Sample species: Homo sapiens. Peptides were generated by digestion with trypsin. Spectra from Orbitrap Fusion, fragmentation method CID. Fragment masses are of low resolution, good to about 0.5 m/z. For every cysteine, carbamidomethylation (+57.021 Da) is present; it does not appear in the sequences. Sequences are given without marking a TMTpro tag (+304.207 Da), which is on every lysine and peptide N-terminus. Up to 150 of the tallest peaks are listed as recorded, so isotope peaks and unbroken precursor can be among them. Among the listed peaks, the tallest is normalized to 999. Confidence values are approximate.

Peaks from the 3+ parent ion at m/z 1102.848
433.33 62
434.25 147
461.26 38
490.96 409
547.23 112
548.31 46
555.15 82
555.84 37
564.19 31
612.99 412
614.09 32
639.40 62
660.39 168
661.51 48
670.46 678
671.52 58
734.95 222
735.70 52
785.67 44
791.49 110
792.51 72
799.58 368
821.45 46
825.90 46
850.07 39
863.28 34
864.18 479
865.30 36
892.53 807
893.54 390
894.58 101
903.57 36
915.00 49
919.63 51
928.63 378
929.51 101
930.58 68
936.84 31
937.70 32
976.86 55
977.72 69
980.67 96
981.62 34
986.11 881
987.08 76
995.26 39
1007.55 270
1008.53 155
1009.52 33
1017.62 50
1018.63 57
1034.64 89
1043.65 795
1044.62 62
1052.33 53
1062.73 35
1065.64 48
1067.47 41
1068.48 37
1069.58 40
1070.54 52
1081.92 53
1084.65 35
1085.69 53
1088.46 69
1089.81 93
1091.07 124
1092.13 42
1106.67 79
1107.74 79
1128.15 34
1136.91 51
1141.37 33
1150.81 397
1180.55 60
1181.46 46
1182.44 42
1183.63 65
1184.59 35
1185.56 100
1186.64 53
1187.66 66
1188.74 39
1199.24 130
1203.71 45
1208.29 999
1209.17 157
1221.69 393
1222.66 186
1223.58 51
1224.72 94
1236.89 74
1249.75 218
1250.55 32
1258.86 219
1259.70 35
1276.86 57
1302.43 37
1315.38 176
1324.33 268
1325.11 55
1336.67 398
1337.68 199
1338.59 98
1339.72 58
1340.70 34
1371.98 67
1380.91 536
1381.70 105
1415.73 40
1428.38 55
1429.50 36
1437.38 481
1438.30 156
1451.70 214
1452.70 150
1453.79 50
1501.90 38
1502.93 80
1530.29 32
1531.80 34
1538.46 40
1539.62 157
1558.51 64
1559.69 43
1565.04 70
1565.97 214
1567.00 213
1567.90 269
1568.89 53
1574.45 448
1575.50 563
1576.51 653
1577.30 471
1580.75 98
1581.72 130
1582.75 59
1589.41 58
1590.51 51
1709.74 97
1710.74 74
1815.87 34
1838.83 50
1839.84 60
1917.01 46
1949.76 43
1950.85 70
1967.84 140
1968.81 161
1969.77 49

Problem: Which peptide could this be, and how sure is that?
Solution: QKDEDDEEEEDDDVDTMLIMQR
Reliability: secure

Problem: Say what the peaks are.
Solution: 434.25 (y3), 547.23 (y4), 660.39 (y5), 791.49 (y6), 892.53 (y7), 1007.55 (y8), 1106.67 (y9), 1336.67 (y11), 1451.70 (y12), 1580.75 (y13), 1709.74 (y14), 1967.84 (y16), 433.33 (b1), 980.67 (b3), 490.96 (b3^2), 1224.72 (b5), 612.99 (b5^2), 670.46 (b6^2), 734.95 (b7^2), 799.58 (b8^2), 864.18 (b9^2), 928.63 (b10^2), 986.11 (b11^2), 1043.65 (b12^2), 1150.81 (b14^2), 1208.29 (b15^2), 1258.86 (b16^2), 1324.33 (b17^2), 1380.91 (b18^2), 1437.38 (b19^2), 1502.93 (b20^2), 1034.64 (b12-H2O^2), 1199.24 (b15-H2O^2), 1249.75 (b16-H2O^2), 1315.38 (b17-H2O^2), 1221.69 (y10 or y20^2), 548.31 (y4 isotope), 661.51 (y5 isotope), 792.51 (y6 isotope), 893.54 (y7 isotope), 981.62 (b3 isotope), 1008.53 (y8 isotope), 1337.68 (y11 isotope), 1452.70 (y12 isotope), 1710.74 (y14 isotope), 1968.81 (y16 isotope)

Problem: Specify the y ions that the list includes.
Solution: y3, y4, y5, y6, y7, y8, y9, y11, y12, y13, y14 and y16.

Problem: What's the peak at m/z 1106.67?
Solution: The peak at m/z 1106.67 is assigned to y9, which represents the last 9 residues (VDTMLIMQR), charge 1+.

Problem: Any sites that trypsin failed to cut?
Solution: Total missed: 1 (after K2).